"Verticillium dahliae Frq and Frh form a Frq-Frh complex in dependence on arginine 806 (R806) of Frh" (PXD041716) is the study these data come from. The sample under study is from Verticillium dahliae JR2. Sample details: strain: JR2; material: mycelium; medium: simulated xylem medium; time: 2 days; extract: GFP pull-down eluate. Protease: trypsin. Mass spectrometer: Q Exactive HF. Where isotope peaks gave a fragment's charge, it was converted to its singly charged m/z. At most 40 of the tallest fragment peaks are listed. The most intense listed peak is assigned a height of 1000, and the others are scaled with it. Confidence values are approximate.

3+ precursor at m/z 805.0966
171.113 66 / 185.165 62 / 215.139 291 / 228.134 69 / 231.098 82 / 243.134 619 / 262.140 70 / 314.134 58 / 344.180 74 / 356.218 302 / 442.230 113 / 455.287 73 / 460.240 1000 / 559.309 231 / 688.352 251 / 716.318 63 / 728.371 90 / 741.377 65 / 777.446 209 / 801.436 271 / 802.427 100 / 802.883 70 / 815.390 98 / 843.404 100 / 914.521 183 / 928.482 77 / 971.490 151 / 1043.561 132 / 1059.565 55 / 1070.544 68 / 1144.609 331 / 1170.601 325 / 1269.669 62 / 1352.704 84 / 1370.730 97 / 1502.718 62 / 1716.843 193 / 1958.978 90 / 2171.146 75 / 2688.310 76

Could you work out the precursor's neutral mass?
Using (m/z − 1.00728) × 3, the mass is 2412.268 Da.

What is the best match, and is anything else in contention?
LEIVSEKENQVTEILEVPTDK
Confidence in the match: almost certain, 99%

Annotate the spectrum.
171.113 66 unknown / 185.165 62 unknown / 215.139 291 a2 / 228.134 69 internal-QV / 231.098 82 internal-TE / 243.134 619 b2 / 262.140 70 y2 / 314.134 58 internal-PTD / 344.180 74 internal-TEI / 356.218 302 b3 / 442.230 113 y4-H2O / 455.287 73 b4 / 460.240 1000 y4 / 559.309 231 y5 / 688.352 251 y6 / 716.318 63 unknown / 728.371 90 unknown / 741.377 65 b13-H2O(2+) / 777.446 209 unknown / 801.436 271 y7 / 802.427 100 unknown / 802.883 70 unknown / 815.390 98 unknown / 843.404 100 unknown / 914.521 183 y8 / 928.482 77 unknown / 971.490 151 y17-NH3(2+) / 1043.561 132 y9 / 1059.565 55 unknown / 1070.544 68 unknown / 1144.609 331 y10 / 1170.601 325 b10 / 1269.669 62 b11 / 1352.704 84 b12-H2O / 1370.730 97 unknown / 1502.718 62 unknown / 1716.843 193 unknown / 1958.978 90 y17 / 2171.146 75 y19 / 2688.310 76 unknown

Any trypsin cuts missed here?
The count is 1, after K7.

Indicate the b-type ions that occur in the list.
b2, b3, b4, b10 and b11.